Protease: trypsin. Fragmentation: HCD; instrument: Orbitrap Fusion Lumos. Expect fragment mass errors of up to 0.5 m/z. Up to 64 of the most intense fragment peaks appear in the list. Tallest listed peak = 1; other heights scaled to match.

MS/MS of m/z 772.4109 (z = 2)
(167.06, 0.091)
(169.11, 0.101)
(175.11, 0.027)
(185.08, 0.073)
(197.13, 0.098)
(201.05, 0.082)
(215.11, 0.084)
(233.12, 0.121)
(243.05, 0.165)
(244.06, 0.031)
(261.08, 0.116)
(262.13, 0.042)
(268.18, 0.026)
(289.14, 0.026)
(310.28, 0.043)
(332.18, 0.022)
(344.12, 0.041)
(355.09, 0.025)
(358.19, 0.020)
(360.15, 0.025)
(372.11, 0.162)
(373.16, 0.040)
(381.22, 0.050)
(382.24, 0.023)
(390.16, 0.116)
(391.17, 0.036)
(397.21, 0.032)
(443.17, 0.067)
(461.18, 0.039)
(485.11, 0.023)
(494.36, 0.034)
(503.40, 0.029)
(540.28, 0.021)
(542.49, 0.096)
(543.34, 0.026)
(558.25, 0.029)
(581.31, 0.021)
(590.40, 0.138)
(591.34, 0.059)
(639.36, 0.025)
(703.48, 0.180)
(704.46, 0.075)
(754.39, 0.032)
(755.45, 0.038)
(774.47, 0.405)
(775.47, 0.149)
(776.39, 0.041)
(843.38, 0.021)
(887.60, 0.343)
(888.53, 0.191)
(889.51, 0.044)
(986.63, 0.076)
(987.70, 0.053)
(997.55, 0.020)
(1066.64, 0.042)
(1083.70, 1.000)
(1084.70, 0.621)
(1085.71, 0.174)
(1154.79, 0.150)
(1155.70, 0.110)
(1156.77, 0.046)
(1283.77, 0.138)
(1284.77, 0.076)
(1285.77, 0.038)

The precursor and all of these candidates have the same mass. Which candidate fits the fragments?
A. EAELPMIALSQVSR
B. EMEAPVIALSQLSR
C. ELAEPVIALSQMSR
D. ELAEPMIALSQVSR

The peptide is EMEAPVIALSQLSR (B).

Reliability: very strong
What each peak is: 1083.70: y10; 1084.70: y10 isotope; 774.47: y7; 887.60: y8; 888.53: y8 isotope; 703.48: y6; 243.05: b2-H2O; 372.11: b3-H2O; 1154.79: y11; 775.47: y7 isotope; 590.40: y5; 1283.77: y12; 233.12: a2; 261.08: b2; 390.16: b3; 1155.70: y11 isotope; 542.49: y10 2+; 986.63: y9; 1284.77: y12 isotope; 704.46: y6 isotope; 443.17: b4-H2O; 591.34: y5 isotope; 987.70: y9 isotope; 1066.64: y10-NH3; 461.18: b4; 391.17: b3 isotope; 503.40: y4; 558.25: b5; 175.11: y1; 639.36: b6-H2O; 540.28: b5-H2O; 358.19: y3-NH3